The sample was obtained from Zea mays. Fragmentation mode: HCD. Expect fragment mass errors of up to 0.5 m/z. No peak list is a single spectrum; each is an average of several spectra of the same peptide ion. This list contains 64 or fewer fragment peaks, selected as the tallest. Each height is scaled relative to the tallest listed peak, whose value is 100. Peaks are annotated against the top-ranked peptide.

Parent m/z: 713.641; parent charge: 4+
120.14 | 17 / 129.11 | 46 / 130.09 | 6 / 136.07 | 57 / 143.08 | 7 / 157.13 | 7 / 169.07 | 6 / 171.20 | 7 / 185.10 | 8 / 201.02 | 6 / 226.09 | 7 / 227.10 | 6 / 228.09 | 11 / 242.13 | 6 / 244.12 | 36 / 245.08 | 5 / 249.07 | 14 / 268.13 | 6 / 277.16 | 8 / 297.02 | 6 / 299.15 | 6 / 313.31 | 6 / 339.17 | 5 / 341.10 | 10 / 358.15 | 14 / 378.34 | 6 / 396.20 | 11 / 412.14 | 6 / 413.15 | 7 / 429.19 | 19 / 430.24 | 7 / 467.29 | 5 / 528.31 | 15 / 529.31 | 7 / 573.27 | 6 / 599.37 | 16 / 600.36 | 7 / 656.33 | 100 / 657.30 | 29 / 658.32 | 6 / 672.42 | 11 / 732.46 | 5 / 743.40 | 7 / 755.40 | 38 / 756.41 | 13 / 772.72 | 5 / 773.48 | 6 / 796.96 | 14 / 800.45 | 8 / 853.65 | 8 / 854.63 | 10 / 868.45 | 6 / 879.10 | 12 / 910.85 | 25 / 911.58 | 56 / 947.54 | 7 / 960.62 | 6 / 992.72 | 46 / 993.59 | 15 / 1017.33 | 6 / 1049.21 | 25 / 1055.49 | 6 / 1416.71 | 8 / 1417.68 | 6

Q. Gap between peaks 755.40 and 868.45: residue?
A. The gap equals 113.05 and corresponds to leucine or isoleucine (L/I), which has a residue mass of 113.08.

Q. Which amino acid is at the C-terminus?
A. Lysine, i.e. K.

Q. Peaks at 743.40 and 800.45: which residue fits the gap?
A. The gap equals 57.05 and corresponds to glycine (G), which has a residue mass of 57.02.

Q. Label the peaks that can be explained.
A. y(2)+ = 244.12, y(3)+ = 358.15, y(4)+ = 429.19, y(5)+ = 528.31, y(6)+ = 599.37, y(7)+ = 656.33, y(8)+ = 755.40, y(8)++ = 378.34, y(9)+ = 868.45, y(19)++ = 1055.49, b(2)+ = 277.16, b(5)+ = 573.27, b(6)+ = 672.42, b(7)+ = 743.40, b(8)+ = 800.45, b(9)+ = 947.54, b(13)++ = 732.46, b(14)++ = 796.96, b(15)++ = 853.65, b(16)++ = 910.85, b(17)++ = 992.72, b(18)++ = 1049.21, y(1)-H2O+ = 129.11, y(2)-H2O+ = 226.09, y(3)-NH3+ = 341.10, y(4)-NH3+ = 412.14, a(2)+ = 249.07, imm F = 120.14, imm Y = 136.07, y(4)+ 13C = 430.24, y(5)+ 13C = 529.31, y(6)+ 13C = 600.36, y(7)+ 13C = 657.30, y(8)+ 13C = 756.41

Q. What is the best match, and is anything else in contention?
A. YLKPAVAGFLM(ox)QKELDYLVGAVANPK
Est. probability: 99%

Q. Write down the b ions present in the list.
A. b2, b5, b6, b7, b8, b9, b13, b14, b15, b16, b17 and b18.

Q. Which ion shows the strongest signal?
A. The ion observed at m/z 656.33 is y(7)+. It represents the last 7 residues (GAVANPK), charge 1+.

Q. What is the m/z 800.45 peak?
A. The ion b(8)+ accounts for m/z 800.45: the first 8 residues (YLKPAVAG), charge 1+.

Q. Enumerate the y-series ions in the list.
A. y2, y3, y4, y5, y6, y7, y8, y9 and y19.